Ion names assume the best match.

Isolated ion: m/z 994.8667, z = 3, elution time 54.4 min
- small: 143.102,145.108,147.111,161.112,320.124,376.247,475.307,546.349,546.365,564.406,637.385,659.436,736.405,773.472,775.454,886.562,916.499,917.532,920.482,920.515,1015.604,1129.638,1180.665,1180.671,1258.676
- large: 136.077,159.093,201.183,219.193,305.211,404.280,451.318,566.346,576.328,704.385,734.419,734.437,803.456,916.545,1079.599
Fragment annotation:
mz,ion
451.318,y1 +K(+304.21)
566.346,y2 +D
637.385,y3 +A
734.437,y4 +P
920.515,y5 +W
404.280,b1 +(+304.21)-V
576.328,b3 +GD
704.385,b4 +Q
803.456,b5 +V
916.545,b6 +L
1079.599,b7 +Y
1180.665,b8 +T
1015.604,y6-H2O
320.124,internal FGD
136.077,immonium Y
159.093,immonium W
305.211,intact tag
ID: (+304.21)-VGDQVLYTSSFFGDELWPADK(+304.21) (confidence 0.99)
Elemental formula: C124[13C]14H204N30[15N]2O41 | Calculated monoisotopic mass: 2981.5272 Da | Matched intensity: 64% | Backbone bonds with an ion: 12 of 20 | Observed mass: 2981.578 Da

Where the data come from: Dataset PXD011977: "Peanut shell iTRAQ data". Sample organism: Arachis hypogaea. Sample details: run type: fraction series; material: shell; extract: high-pH reversed-phase peptide fraction; itraq channels: mixed treatment conditions. Digest: trypsin. Instrument = TripleTOF 5600.